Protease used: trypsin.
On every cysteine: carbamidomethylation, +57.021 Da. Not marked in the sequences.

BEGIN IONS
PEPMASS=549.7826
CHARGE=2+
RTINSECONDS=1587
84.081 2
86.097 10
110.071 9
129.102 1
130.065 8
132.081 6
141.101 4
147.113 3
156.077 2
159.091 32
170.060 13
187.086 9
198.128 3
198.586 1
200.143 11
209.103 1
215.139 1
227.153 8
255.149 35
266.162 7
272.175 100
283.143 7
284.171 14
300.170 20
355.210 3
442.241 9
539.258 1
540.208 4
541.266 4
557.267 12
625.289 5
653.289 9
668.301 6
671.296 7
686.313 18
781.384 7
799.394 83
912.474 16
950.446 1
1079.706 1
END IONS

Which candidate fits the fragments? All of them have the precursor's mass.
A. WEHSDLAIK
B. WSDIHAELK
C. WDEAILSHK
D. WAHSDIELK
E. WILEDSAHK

Candidate E: WILEDSAHK. Ion matches (b and y): 2 for A, 2 for B, 3 for C, 2 for D and 9 for E.

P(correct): 99%
Assignments:
y(1) 147.11
y(2) 284.17
y(3) 355.21
y(4) 442.24
y(5) 557.27
y(6) 686.31
y(7) 799.39
y(8) 912.47
b(2) 300.17
y(1)-H2O 129.10
y(2)-H2O 266.16
y(5)-H2O 539.26
y(6)-H2O 668.30
y(7)-H2O 781.38
a(2) 272.18
p-NH3++ 541.27
int. AH 209.10
imm K-NH3 84.08
imm L/I 86.10
imm H 110.07
imm W 159.09